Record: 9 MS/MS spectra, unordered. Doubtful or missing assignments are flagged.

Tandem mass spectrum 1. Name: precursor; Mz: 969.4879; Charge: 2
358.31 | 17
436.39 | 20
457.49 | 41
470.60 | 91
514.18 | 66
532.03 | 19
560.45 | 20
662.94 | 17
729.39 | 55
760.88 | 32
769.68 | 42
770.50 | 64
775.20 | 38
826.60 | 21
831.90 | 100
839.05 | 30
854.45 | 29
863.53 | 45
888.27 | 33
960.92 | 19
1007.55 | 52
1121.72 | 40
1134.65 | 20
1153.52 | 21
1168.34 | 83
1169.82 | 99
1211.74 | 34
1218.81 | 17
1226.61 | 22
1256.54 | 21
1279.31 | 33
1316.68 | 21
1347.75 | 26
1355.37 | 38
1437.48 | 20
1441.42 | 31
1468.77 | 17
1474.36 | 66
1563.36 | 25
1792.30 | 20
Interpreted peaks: -
Rank 1: unassigned

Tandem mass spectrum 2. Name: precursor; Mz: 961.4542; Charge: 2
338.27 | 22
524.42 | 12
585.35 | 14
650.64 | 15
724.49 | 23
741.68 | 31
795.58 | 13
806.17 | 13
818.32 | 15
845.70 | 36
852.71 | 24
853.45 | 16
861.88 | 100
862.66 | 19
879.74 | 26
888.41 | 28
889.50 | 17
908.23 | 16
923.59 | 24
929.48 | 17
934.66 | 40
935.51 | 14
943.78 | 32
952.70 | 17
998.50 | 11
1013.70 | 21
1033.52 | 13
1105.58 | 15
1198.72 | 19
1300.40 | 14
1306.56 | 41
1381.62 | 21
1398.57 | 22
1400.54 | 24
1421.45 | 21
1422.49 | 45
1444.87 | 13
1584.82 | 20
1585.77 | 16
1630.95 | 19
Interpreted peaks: 338.27 is b3, 524.42 is y4, 650.64 is b12²⁺, 724.49 is y6, 795.58 is y7, 818.32 is b7, 852.71 is y15-H2O²⁺, 861.88 is y15²⁺, 952.70 is precursor-H2O²⁺, 998.50 is a9, 1033.52 is y9, 1198.72 is b11, 1306.56 is y12, 1381.62 is b13-NH3, 1398.57 is b13, 1584.82 is y14, 1585.77 is y14 iso1
Rank 1: SIHYDSN[Deamidated]AHTATVTFEK (good, 90%)
Explained intensity: 44%; From protein: RRM domain-containing protein (M408DRAFT_17535, A0A0C3AZM0); Location: 31-47

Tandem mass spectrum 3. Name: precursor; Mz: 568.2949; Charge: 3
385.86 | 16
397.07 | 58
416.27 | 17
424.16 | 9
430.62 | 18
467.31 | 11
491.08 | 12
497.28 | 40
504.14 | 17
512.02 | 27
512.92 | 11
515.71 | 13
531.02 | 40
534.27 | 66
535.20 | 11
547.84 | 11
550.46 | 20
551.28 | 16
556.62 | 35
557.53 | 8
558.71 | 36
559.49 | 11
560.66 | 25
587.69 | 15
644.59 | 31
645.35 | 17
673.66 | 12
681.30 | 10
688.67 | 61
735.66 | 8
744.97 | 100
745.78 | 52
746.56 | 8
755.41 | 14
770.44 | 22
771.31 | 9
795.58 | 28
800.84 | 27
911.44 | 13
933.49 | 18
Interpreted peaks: 385.86 is y8²⁺, 416.27 is y4, 467.31 is b8²⁺, 497.28 is y14³⁺, 512.02 is y10²⁺, 515.71 is b9²⁺, 531.02 is y15³⁺, 534.27 is b5-H2O, 535.20 is b5-H2O iso1, 550.46 is b10-H2O²⁺, 587.69 is b11²⁺, 644.59 is b12²⁺, 681.30 is b6, 688.67 is y13²⁺, 744.97 is y14²⁺, 770.44 is y8, 771.31 is y8 iso1, 795.58 is y15²⁺, 933.49 is b8
Rank 1: LTLSHETEPSGIGALR and a sodium ion in place of a proton (+21.982 Da), position not fixed by the fragments (good, 90%)
From protein: Carbohydrate-binding module family 50 protein (M408DRAFT_236138, A0A0C2X035); Location: 195-210

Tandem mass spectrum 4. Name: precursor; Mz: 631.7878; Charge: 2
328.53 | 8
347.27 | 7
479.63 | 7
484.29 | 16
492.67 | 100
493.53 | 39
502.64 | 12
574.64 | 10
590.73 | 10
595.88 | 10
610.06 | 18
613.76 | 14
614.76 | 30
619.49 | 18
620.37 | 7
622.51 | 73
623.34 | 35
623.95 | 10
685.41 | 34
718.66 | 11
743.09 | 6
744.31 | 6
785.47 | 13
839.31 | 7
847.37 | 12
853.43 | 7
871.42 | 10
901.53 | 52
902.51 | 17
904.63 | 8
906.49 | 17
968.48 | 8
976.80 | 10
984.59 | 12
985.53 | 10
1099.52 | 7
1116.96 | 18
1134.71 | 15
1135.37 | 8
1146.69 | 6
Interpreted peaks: 492.67 is y8²⁺, 622.51 is precursor-H2O²⁺, 685.41 is y5, 853.43 is y7-H2O, 871.42 is y7, 901.53 is b7, 902.51 is b7 iso1, 984.59 is y8
Rank 1: YDISVWDTNK with a sodium ion in place of a proton (+21.982 Da); the site is not settled (good, 90%)
From protein: beta-glucosidase (M408DRAFT_18815, A0A0C3BQT7); Location: 714-723

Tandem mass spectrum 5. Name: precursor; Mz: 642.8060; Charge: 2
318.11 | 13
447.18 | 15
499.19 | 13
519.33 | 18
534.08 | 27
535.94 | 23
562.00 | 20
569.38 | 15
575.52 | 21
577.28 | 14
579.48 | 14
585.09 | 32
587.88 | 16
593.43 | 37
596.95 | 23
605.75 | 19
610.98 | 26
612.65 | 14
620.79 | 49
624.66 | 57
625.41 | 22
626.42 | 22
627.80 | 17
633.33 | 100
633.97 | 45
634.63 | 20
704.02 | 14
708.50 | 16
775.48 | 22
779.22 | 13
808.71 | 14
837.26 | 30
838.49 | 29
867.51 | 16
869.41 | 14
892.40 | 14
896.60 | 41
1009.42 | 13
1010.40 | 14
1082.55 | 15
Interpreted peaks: 318.11 is b3, 447.18 is y4, 593.43 is b5, 633.33 is precursor-H2O²⁺, 708.50 is b6, 837.26 is b7, 1009.42 is b9
Rank 1: MADKFDEATQK picked at isotope +1 (fair, 75%); or something else (speculative, 25%)

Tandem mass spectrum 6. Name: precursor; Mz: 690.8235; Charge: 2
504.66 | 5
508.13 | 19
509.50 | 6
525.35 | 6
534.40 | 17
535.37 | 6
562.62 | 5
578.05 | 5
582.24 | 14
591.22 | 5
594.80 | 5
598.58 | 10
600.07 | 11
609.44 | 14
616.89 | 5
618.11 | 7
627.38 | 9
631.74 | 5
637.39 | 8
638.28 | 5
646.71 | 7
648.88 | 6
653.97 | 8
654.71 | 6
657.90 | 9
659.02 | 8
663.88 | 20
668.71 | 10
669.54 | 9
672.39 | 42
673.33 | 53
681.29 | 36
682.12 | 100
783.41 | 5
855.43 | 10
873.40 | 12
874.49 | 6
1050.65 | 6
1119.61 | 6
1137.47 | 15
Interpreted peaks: 508.13 is b6, 534.40 is y11²⁺, 578.05 is b7-NH3, 598.58 is y13²⁺, 855.43 is y9-H2O, 873.40 is y9, 874.49 is y9 iso1, 1137.47 is b13
Rank 1: GQAGGDSSTPIGSPK, carrying a sodium ion in place of a proton (+21.982 Da) at an undetermined site (good, 90%)
From protein: RRM domain-containing protein (M408DRAFT_329937, A0A0C2WMH7); Location: 410-424

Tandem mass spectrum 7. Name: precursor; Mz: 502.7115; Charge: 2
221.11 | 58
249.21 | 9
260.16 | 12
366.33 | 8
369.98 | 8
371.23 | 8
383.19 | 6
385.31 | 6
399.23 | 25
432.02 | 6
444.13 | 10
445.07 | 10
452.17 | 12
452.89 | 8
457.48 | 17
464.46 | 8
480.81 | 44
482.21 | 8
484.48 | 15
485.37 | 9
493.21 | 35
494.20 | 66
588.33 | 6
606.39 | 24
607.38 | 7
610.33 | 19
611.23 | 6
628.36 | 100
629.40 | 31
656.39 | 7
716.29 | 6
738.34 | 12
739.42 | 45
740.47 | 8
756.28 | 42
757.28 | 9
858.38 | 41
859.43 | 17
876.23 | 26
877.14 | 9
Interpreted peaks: -
Rank 1: no reliable match

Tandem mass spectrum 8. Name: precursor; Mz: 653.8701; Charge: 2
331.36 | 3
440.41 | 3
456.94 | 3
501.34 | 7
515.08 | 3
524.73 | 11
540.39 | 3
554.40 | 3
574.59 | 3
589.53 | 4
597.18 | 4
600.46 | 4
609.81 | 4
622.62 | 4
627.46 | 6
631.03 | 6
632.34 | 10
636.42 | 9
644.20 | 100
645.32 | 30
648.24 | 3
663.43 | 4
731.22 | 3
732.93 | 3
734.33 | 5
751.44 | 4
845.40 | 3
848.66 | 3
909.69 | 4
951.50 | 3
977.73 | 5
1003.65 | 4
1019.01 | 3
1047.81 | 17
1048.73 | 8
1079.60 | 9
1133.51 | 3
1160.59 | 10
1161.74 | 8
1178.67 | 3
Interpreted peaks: 331.36 is y3, 540.39 is y10²⁺, 627.46 is y6-NH3, 663.43 is b6, 909.69 is y8, 1047.81 is b10, 1048.73 is b10 iso1, 1079.60 is y10, 1160.59 is b11, 1161.74 is b11 iso1
Rank 1: NLGIQDVITALK with a sodium ion in place of a proton (+21.982 Da) (unlocalised) (fair, 65%); or QVQYLTGELKK (speculative, 10%); or something else (speculative, 25%)
More than one peptide fits the precursor and some of the fragments.

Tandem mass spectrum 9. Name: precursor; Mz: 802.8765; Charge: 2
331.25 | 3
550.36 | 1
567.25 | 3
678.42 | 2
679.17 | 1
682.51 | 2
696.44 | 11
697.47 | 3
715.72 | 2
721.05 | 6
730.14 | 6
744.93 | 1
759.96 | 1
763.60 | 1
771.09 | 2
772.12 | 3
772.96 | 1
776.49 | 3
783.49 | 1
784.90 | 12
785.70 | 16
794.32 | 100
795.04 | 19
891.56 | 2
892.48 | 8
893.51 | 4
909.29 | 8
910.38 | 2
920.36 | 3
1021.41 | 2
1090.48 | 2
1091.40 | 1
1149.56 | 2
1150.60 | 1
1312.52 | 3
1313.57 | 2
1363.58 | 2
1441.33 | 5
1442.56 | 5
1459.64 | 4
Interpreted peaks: 567.25 is y4, 696.44 is y5, 697.47 is y5 iso1, 794.32 is precursor-H2O²⁺, 892.48 is b9-NH3, 893.51 is b9-NH3 iso1, 909.29 is b9, 910.38 is b9 iso1, 920.36 is y7, 1021.41 is b10-NH3, 1090.48 is y9, 1091.40 is y9 iso1, 1149.56 is b11-NH3, 1150.60 is b11-NH3 iso1, 1312.52 is b12-NH3, 1313.57 is b12-NH3 iso1, 1363.58 is y12, 1459.64 is y13-NH3
Rank 1: QLATTGISDEQYEK with a sodium ion in place of a proton (+21.982 Da); the site is not settled (tentative, 40%); or something else (tentative, 60%)

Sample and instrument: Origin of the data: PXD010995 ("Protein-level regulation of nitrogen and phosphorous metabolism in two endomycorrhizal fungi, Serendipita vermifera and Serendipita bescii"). Sample source (organism): Serendipita vermifera MAFF 305830. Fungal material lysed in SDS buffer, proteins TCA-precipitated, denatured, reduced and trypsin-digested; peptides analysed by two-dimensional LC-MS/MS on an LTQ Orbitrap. The digestion used trypsin. Fragment masses are of low resolution, good to about 0.5 m/z.